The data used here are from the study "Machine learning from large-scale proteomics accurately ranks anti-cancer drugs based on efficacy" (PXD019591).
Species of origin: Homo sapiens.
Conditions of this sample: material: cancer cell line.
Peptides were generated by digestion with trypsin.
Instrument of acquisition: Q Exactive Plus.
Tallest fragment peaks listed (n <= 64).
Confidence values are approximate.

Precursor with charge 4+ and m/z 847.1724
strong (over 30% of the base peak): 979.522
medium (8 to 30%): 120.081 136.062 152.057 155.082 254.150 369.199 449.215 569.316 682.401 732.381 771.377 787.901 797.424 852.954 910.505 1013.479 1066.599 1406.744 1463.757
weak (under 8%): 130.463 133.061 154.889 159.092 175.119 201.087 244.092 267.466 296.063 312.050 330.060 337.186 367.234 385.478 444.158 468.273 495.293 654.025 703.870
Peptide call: AGS[Phospho]PPGPPGAGGQLGFPGVLQGPQDGVIDLTVGHR
How sure: probable, 90%
Intensity explained: 84%
Backbone bonds with an ion: 13 of 34
Organism: Homo sapiens
Measured neutral mass: 3384.660 Da
Fragment matches:
imm F	120.081
PG internal	155.082
y1	175.119
QD internal	244.092
PGV internal	254.150
b3	296.063
PGVL internal	367.234
y3	369.199
b6-H3PO4	449.215
y4	468.273
PGVLQ internal	495.293
y5	569.316
y6	682.401
y13++	703.870
y14++	732.381
b10-H3PO4	771.377
y15-NH3++	787.901
y7	797.424
y16++	852.954
y8	910.505
y19++	979.522
b13-H3PO4	1013.479
y10	1066.599
y13	1406.744
y14	1463.757